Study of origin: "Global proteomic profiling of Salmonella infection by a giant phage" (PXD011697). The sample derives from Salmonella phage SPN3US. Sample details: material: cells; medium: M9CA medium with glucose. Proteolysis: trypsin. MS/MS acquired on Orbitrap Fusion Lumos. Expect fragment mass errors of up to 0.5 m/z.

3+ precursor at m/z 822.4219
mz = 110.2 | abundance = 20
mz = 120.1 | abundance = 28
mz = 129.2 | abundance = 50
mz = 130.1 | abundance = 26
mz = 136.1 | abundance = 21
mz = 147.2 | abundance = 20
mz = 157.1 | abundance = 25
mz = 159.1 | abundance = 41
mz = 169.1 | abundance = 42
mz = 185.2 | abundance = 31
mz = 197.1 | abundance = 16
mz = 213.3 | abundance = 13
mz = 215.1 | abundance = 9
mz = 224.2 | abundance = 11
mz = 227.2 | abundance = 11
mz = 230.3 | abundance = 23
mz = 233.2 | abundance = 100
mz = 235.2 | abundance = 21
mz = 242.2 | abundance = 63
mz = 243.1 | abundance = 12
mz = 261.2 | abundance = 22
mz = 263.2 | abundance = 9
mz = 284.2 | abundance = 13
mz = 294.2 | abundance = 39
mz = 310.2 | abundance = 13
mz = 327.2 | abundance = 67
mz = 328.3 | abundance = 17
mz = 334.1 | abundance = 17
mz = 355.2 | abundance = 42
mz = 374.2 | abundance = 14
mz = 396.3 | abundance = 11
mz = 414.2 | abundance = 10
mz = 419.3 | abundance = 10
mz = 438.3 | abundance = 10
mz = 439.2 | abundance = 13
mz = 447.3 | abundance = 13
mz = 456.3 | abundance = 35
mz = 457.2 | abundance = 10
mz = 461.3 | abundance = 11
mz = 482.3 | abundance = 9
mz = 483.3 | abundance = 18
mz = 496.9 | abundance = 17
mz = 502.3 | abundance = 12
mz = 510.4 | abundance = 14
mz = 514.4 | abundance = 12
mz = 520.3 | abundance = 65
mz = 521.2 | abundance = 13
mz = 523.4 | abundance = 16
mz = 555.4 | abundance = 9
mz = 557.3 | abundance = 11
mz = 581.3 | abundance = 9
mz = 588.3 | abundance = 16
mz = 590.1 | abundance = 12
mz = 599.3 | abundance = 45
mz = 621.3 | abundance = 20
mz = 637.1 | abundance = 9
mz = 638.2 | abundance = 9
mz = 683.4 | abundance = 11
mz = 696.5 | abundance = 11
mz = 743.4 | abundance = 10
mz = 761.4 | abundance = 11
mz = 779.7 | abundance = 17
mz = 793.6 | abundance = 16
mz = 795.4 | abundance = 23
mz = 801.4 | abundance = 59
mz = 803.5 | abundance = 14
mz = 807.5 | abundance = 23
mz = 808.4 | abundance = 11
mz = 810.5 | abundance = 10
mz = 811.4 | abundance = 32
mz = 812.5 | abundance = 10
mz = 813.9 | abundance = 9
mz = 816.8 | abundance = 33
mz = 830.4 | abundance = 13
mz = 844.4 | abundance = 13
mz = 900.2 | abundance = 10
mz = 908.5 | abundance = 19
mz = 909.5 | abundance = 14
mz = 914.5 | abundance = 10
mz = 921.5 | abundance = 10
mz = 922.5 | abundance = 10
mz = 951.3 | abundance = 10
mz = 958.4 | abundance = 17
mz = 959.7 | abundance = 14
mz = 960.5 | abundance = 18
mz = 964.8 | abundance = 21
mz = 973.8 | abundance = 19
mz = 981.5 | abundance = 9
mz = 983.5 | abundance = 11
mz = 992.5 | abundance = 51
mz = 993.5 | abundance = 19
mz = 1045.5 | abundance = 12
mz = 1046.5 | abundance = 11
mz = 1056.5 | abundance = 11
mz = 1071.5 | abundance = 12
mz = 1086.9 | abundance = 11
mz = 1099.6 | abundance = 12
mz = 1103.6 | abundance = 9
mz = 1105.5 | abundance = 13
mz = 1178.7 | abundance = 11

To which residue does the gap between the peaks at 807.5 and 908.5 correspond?
The separation is 101.0, consistent with threonine (T) at residue mass 101.0.

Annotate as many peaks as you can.
147.2 is y1, 294.2 is y2, 520.3 is y4, 621.3 is y5, 807.5 is y6, 908.5 is y7, 1045.5 is y8, 523.4 is y8++, 185.2 is b2, 242.2 is b3, 355.2 is b4, 483.3 is b5, 921.5 is b9, 461.3 is b9++, 496.9 is b10++, 1178.7 is b11, 590.1 is b11++, 779.7 is b14++, 973.8 is b17++, 129.2 is y1-H2O, 502.3 is y4-H2O, 224.2 is b3-H2O, 327.2 is a4, 816.8 is prec-H2O+++, 110.2 is immonium H, 159.1 is immonium W, 521.2 is y4 iso1, 808.4 is y6 iso1

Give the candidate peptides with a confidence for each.
SPGIKPVIEAWIEHTWTPEM(ox)K
Assignment confidence: 0.99
Other candidates: nothing close

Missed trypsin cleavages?
Zero.

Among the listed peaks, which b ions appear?
b2, b3, b4, b5, b9, b10, b11, b14 and b17.

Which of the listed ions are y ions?
y1, y2, y4, y5, y6, y7 and y8.

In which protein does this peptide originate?
Uncharacterized protein (SPN3US_0099, G5DEJ2), residues 226 to 246.